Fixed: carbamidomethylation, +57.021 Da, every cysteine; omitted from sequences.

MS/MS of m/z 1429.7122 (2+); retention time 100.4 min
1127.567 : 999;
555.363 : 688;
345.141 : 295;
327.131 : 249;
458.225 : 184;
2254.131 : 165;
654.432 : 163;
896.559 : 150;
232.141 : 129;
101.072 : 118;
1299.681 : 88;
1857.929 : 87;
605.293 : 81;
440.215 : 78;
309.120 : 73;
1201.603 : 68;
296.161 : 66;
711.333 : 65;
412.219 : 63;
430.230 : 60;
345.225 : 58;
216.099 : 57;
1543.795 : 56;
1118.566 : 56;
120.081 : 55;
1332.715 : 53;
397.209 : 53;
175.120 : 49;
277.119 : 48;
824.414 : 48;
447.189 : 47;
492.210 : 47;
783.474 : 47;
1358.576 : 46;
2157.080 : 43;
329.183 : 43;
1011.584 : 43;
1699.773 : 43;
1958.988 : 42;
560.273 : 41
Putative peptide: ESQIFPPTTGGAELMCQDLEVPLLGR
Probability correct: 0.99
Elemental formula: C124H200N32O41S2; Calculated mass: 2857.3990 Da; Organism: Homo sapiens; Observed mass: 2857.410 Da; Order taken from the database: E1-Q3, P7-T8, G10-E13, L14-M15, C16-Q17, P22-L23
Interpreted peaks:
m/z 101.072: imm(Q)
m/z 120.081: imm(F)
m/z 175.120: y1
m/z 216.099: int SQ
m/z 232.141: y2
m/z 296.161: int PPT
m/z 327.131: b3-18
m/z 329.183: int SQI
m/z 345.141: b3
m/z 345.225: y3
m/z 397.209: int PPTT
m/z 430.230: a4
m/z 440.215: b4-18
m/z 458.225: b4
m/z 555.363: y5
m/z 605.293: b5
m/z 654.432: y6
m/z 783.474: y7
m/z 896.559: y8
m/z 1011.584: y9
m/z 1118.566: y21-18^2
m/z 1127.567: y21^2
m/z 1299.681: y11
m/z 1543.795: y13
m/z 1857.929: y17
m/z 1958.988: y18
m/z 2157.080: y20
m/z 2254.131: y21

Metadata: Organism of origin: Homo sapiens. Conditions of this sample: material: bladder tissue; method: LC-MS/MS, Q Exactive HF. Protease used: trypsin. Fragmented by HCD.